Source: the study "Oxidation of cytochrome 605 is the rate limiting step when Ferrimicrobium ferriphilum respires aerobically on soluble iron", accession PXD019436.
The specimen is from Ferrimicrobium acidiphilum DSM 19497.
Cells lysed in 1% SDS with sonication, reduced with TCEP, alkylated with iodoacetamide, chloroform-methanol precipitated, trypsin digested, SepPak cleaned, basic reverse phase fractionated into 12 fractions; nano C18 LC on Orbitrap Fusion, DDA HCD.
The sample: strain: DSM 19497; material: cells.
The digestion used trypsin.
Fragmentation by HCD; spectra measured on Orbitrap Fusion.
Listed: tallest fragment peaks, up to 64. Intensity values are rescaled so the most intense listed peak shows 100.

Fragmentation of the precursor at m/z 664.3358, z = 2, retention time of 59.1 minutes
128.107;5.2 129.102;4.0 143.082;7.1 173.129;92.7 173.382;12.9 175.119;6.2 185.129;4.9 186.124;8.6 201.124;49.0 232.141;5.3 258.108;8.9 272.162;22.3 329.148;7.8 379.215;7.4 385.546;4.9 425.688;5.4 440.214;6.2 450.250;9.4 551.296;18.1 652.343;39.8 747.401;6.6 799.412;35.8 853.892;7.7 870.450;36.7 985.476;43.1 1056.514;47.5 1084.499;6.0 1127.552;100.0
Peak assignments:
143.082,AA internal
173.129,a2+
175.119,y1+
201.124,b2+
232.141,y2+
258.108,AAD internal
272.162,b3+
329.148,AADA internal
440.214,b5-H2O+
450.250,y4+
551.296,y5+
652.343,y6+
799.412,y7+
870.450,y8+
985.476,y9+
1056.514,y10+
1127.552,y11+
Leading candidate: TVAADAFTTAFGR, probability 0.99
Monoisotopic mass: 1326.6568 Da | Mass error: +0.2 ppm | Bond coverage: 10 of 12 | From protein: N-acetylglucosaminyl-diphospho-decaprenol L-rhamnosyltransferase (wbbL1, A0A0D8FXU0) | Neutral mass: 1326.657 Da | Residues the ladder does not order: T1-V2, A10-F11